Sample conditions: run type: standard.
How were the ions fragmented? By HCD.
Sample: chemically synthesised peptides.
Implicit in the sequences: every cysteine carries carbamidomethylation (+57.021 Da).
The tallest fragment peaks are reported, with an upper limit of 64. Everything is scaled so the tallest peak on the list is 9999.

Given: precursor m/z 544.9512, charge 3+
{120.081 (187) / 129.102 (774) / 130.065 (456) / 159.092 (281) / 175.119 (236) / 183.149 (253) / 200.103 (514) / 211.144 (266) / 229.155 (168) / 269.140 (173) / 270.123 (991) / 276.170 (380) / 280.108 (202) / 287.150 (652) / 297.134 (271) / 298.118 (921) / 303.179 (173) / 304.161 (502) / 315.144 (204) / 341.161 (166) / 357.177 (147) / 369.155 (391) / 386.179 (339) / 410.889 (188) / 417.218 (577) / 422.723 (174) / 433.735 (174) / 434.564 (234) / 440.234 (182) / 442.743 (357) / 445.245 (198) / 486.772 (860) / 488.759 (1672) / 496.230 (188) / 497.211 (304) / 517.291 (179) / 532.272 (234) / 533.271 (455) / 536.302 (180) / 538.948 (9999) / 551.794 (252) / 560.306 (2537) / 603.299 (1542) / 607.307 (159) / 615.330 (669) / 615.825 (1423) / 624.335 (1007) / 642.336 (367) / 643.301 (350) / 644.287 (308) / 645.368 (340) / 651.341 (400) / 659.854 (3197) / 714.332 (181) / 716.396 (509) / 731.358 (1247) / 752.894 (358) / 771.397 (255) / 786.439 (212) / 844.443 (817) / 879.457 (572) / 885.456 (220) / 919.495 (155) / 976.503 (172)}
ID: QWAQFKIQWNQR (near certain, 99%)
Modified residues: none
Theoretical neutral mass: 1631.8321 Da
Bonds covered: 11 of 11
Measured neutral mass: 1631.832 Da
Order not fixed by the main ion series: none
Marked peaks:
120.081 → imm F
159.092 → imm W
175.119 → y1
200.103 → AQ internal
276.170 → FK internal
287.150 → a2
297.134 → b2-H2O
298.118 → b2-NH3
303.179 → y2
315.144 → b2
369.155 → b3-NH3
386.179 → b3
417.218 → y3
422.723 → y6 2+
442.743 → b7-H2O 2+
486.772 → y7 2+
496.230 → b4-H2O
497.211 → b4-NH3
538.948 → parent-H2O 3+
551.794 → y8-NH3 2+
560.306 → y8 2+
603.299 → y4
615.825 → y9-NH3 2+
624.335 → y9 2+
643.301 → b5-H2O
644.287 → b5-NH3
651.341 → y10-NH3 2+
659.854 → y10 2+
714.332 → y5-NH3
731.358 → y5
752.894 → y11 2+
771.397 → b6-H2O
844.443 → y6
885.456 → b7-NH3